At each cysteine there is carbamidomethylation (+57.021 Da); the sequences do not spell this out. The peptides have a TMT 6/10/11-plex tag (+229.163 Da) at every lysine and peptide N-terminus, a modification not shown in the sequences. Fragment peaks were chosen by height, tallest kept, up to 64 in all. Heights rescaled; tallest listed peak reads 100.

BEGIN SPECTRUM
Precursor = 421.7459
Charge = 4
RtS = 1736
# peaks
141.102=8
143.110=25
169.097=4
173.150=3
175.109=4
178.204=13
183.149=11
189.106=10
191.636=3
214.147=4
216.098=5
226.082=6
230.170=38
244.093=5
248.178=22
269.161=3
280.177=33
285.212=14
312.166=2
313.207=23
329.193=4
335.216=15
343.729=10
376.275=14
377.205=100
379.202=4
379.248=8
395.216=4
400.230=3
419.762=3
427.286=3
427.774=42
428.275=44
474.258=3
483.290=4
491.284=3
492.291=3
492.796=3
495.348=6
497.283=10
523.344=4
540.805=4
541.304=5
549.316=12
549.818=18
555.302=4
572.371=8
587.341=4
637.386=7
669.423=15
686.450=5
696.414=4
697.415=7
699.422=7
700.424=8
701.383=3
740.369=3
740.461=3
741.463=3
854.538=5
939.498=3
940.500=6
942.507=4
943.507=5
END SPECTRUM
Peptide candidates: {"M[Oxidation]PINEPAPGRK": 0.99}
Formula: C68[13C]8H128N18[15N]2O20S
Share of listed intensity explained: 54%
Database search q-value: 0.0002
Protein match: 4-hydroxyphenylpyruvate dioxygenase (Hpd, P49429)
Protein positions: 238-248
Species: Mus musculus
Stretches of unproven order: P8-R10
Fragment assignments: 376.275 y1, 686.450 y4, 343.729 y4 2+, 379.248 y5 2+, 854.538 y6, 427.774 y6 2+, 492.291 y7 2+, 549.316 y8 2+, 377.205 b1, 474.258 b2, 587.341 b3, 701.383 b4, 572.371 y3-NH3, 669.423 y4-NH3, 335.216 y4-NH3 2+, 740.461 y5-NH3, 483.290 y7-H2O 2+, 540.805 y8-NH3 2+, 523.344 b3-CH4SO, 637.386 b4-CH4SO, 230.170 cleaved tag, 428.275 y6 2+ isotope, 492.796 y7 2+ isotope, 541.304 y8-NH3 2+ isotope

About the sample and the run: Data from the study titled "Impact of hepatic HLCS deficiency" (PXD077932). Species sampled: Mus musculus. The sample: run type: fraction series; material: liver; genotype: Hlcs floxed; time: 24 h fasted; tmt mix: eGFP-injected control and iCre-injected Hlcs liver knockout; fraction: 13. Proteins were subjected to digestion with trypsin. Instrument used: Orbitrap Fusion Lumos. Fragmentation used: HCD.